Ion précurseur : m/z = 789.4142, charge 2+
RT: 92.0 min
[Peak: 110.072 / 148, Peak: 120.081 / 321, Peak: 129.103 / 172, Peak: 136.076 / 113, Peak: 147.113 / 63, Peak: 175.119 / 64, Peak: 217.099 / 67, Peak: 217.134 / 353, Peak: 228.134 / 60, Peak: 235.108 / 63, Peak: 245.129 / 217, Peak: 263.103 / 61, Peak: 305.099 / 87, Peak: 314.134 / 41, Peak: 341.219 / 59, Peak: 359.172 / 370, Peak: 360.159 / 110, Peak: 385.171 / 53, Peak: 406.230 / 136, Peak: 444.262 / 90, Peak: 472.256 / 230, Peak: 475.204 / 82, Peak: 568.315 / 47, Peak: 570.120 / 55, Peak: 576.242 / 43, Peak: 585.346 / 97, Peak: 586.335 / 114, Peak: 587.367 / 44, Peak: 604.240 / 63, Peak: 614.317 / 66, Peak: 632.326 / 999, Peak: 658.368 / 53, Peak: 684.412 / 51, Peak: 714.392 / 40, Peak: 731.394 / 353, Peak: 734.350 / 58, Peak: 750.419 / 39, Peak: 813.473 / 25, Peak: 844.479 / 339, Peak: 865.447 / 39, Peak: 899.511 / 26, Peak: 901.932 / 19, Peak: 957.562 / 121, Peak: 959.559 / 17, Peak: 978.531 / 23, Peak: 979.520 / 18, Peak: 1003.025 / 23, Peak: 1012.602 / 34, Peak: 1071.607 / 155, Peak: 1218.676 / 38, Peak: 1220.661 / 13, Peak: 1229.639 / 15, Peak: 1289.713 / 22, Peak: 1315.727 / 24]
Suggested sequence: FDPFNLLVPESATK 99%
PTMs: none | Formula: C74H112N16O22 | Calculated mass: 1576.8137 Da | Mass error: +0.1 ppm | Intensity explained: 77% | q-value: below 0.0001 | Source protein: RIKEN cDNA 2900026A02 gene (2900026A02Rik, A0A1B0GR85) | Observed mass: 1576.814 Da
Annotated peaks: 632.326 (y6) | 359.172 (internal-PFN) | 217.134 (internal-PF-CO) | 731.394 (y7) | 844.479 (y8) | 120.081 (F immonium) | 472.256 (internal-PFNL) | 245.129 (internal-PF) | 129.103 (y1-H2O) | 1071.607 (y10) | 406.230 (y4) | 957.562 (y9) | 360.159 (b3) | 614.317 (y6-H2O) | 235.108 (a2) | 147.113 (y1) | 604.240 (b5-NH3) | 263.103 (b2) | 228.134 (internal-NL) | 341.219 (internal-NLL) | 734.350 (b6) | 385.171 (internal-PESA) | 658.368 (y12(2+)) | 684.412 (internal-PFNLLV) | 314.134 (internal-PES) | 1218.676 (y11) | 1315.727 (y12)

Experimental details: The sample analysed here came from Mus musculus. Conditions of this sample: material: nuclear extract; extract: GFP-trap immunoprecipitate. Proteolysis: trypsin. Note that the data were acquired on Q Exactive HF-X with HCD fragmentation.